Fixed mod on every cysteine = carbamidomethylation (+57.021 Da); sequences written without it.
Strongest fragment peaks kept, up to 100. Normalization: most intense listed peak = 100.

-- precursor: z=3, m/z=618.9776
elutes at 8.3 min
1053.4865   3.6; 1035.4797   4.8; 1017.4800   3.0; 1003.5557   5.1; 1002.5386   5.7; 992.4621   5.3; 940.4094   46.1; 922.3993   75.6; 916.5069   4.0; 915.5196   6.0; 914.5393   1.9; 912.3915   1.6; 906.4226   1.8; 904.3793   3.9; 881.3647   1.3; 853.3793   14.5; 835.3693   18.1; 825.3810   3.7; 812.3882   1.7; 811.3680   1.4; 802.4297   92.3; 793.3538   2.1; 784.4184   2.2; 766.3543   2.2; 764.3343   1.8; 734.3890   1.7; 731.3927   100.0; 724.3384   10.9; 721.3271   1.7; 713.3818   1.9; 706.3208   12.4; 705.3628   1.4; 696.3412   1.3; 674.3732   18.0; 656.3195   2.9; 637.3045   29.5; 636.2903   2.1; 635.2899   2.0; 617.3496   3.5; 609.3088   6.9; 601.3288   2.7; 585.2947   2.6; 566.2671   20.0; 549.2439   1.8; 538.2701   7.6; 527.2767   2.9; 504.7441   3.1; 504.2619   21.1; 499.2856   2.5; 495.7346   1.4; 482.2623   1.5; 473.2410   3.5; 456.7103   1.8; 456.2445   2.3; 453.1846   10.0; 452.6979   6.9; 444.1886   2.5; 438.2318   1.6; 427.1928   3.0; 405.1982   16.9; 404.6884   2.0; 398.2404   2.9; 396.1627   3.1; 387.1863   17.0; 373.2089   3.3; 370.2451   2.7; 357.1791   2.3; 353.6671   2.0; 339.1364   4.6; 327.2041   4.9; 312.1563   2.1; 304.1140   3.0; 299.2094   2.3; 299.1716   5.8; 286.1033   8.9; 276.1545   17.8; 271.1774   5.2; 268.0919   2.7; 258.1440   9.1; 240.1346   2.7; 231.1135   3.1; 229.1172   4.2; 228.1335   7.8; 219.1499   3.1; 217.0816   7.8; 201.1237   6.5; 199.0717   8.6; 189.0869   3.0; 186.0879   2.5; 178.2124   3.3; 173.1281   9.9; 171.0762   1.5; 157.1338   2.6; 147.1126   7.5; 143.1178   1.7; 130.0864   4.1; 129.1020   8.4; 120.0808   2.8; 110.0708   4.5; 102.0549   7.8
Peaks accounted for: y1 +K = 147.1126, y2 +E = 276.1545, y3 +E = 405.1982, y4 +V = 504.2619, y5 +L = 617.3496, y6 +G = 674.3732, y7 +G = 731.3927, y8 +A = 802.4297, y9 +L = 915.5196, y10 +S = 1002.5386, b3 +SNH = 339.1364, b4 +G = 396.1627, b5 +G = 453.1846, b6 +I = 566.2671, b7 +A = 637.3045, b8 +S = 724.3384, b9 +E = 853.3793, b9++ = 427.1928, b10 +S = 940.4094, b11 +L = 1053.4865, y1-H2O = 129.1020, y1-NH3 = 130.0864, y2-H2O = 258.1440, y3-H2O = 387.1863, y7-H2O = 713.3818, y8-H2O = 784.4184, b6-NH3 = 549.2439, b8-H2O = 706.3208, b8-H2O++ = 353.6671, b9-H2O = 835.3693, b10-H2O = 922.3993, b11-H2O = 1035.4797, a6 = 538.2701, a7 = 609.3088, a8 = 696.3412, a9 = 825.3810, internal-SL-CO = 173.1281, internal-AGG = 186.0879, internal-SE-CO = 189.0869, internal-SE-H2O = 199.0717, internal-SL = 201.1237, internal-SE = 217.0816, internal-GGI = 228.1335, internal-VE = 229.1172, internal-SES-H2O = 286.1033, internal-GGIA = 299.1716, internal-SES = 304.1140, internal-GGLV = 327.2041, imm. E = 102.0549, imm. H = 110.0708
Putative peptide: SNHGGIASESLAGGLVEEK 99%
Modified residues: none; Chemical formula: C77H127N23O30; Monoisotopic mass: 1853.9119 Da; Mass error: -0.5 ppm; Matched intensity: 84%; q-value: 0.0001; Order not shown by the fragments: S1-H3

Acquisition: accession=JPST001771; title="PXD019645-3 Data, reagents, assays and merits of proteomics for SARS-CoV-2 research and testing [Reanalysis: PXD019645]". The sample: material: cells. The proteins were cleaved with trypsin. The instrument was Orbitrap Fusion Lumos.